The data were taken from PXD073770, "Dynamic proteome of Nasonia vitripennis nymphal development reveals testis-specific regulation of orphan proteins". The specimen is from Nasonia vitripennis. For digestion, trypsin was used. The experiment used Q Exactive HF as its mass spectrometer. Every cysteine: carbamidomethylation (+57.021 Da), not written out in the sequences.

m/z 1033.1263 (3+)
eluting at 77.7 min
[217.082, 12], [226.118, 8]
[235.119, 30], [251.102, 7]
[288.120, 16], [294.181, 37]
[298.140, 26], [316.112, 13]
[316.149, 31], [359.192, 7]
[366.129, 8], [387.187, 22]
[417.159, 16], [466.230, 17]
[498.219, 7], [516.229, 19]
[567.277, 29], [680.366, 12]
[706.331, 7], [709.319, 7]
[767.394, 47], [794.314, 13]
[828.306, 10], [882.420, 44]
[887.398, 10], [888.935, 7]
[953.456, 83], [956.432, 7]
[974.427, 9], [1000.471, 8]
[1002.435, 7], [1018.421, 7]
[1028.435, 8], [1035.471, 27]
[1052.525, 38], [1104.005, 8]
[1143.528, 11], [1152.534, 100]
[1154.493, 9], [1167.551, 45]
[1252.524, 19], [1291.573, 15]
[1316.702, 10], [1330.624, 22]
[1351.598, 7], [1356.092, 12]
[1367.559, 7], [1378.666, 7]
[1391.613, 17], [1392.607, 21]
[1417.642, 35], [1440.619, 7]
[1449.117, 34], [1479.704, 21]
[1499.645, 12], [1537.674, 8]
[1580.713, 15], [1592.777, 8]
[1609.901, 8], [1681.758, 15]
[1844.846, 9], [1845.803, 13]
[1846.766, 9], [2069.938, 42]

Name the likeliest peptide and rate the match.
VTDAEYDPHPQYTYSYDVADSLTGDFK (confidence 99%)

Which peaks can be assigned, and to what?
294.181 [y2]; 466.230 [y4]; 567.277 [y5]; 680.366 [y6]; 767.394 [y7]; 882.420 [y8]; 953.456 [y9]; 1052.525 [y10]; 1167.551 [y11]; 1330.624 [y12]; 1417.642 [y13]; 1580.713 [y14]; 1681.758 [y15]; 2069.938 [y18]; 1035.471 [y18^2+]; 1104.005 [y19^2+]; 1152.534 [y20^2+]; 1291.573 [y22^2+]; 1356.092 [y23^2+]; 1391.613 [y24^2+]; 1449.117 [y25^2+]; 1499.645 [y26^2+]; 316.149 [b3]; 387.187 [b4]; 516.229 [b5]; 794.314 [b7]; 1028.435 [b9]; 1143.528 [y20-18^2+]; 1440.619 [y25-17^2+]; 298.140 [b3-18]; 498.219 [b5-18]; 359.192 [a4]; 217.082 [internal TD]; 226.118 [internal PQ]; 235.119 [internal PH]; 251.102 [internal YS]; 288.120 [internal TDA]; 316.112 [internal DAE]; 366.129 [internal SYD]; 417.159 [internal TDAE]

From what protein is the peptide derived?
Uncharacterized protein (100122638, A0A7M7QGX3), residues 72 to 98.

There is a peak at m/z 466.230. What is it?
m/z 466.230 is labelled y4, which refers to the last 4 residues (GDFK), charge 1+.